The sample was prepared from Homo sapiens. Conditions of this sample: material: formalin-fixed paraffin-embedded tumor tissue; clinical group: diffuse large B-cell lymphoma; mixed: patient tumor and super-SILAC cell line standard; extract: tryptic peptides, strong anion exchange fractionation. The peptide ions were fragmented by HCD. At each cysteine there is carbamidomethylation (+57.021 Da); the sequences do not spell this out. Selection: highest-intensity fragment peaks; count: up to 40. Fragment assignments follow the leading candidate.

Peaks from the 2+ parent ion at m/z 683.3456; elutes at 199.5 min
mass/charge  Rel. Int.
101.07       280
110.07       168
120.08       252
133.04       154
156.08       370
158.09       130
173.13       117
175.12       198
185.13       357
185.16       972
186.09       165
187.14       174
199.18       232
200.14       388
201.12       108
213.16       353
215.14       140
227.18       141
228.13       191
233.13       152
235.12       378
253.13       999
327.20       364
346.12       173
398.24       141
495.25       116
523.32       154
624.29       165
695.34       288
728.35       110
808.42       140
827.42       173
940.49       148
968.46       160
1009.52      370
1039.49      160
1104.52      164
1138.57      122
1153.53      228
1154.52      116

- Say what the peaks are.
  156.08 (y1 +H), 253.13 (y2 +P), 495.25 (y4 +EL), 624.29 (y5 +E), 695.34 (y6 +A), 808.42 (y7 +L), 968.46 (y8 +C), 1039.49 (y9 +A), 1153.53 (y10 +N), 213.16 (b2 +LV), 327.20 (b3 +N), 398.24 (b4 +A), 235.12 (y2-H2O), 185.16 (a2), 158.09 (internal-NA-CO), 185.13 (internal-LA), 186.09 (internal-NA), 346.12 (internal-NAC), 110.07 (imm. H), 133.04 (imm. C(cam))

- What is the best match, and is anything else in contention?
  LVNACLAEELPH
Chance of being right: 0.99

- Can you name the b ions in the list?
  b2, b3 and b4.

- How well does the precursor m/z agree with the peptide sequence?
  Calculation gives m/z 683.3452, hence an error of +0.6 ppm.